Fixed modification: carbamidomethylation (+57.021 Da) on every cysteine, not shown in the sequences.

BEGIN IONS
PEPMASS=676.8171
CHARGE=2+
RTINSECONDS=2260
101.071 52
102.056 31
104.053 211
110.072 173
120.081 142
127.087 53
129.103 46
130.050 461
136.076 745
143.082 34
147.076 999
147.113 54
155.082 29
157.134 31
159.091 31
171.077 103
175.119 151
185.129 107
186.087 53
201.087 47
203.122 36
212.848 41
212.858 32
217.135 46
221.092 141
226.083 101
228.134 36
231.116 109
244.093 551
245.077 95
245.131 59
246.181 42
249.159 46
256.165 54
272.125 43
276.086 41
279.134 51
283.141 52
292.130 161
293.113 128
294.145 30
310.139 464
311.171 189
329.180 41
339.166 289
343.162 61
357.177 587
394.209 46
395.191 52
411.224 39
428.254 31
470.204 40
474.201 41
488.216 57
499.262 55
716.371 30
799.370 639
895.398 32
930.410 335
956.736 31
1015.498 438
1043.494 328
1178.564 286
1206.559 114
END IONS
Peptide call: RNVEGQDMLYQ, confident, 99%
Mass error: +0.4 ppm
Intensity explained: 65%
Bonds covered: 5 of 10
Residues whose order the peaks leave open: R1-E4, G5-D7
Ions assigned: y1 at 147.076, y2 at 310.139, b4 at 499.262, b7 at 799.370, b8 at 930.410, b9 at 1043.494, b10 at 1206.559, y1-NH3 at 130.050, y2-H2O at 292.130, y2-NH3 at 293.113, a9 at 1015.498, a10 at 1178.564, int(GQ) at 186.087, int(ML-CO) at 217.135, int(QD) at 244.093, int(ML) at 245.131, int(NVE) at 343.162, int(QDML) at 488.216, imm Q at 101.071, imm E at 102.056, imm M at 104.053, imm Y at 136.076

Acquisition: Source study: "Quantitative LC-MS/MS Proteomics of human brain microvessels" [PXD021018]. The sample is from Homo sapiens. The sample: material: brain microvessels; extract: tryptic peptides (FASP). Digestion protease: trypsin. MS2 spectra: HCD, acquired on Q Exactive HF.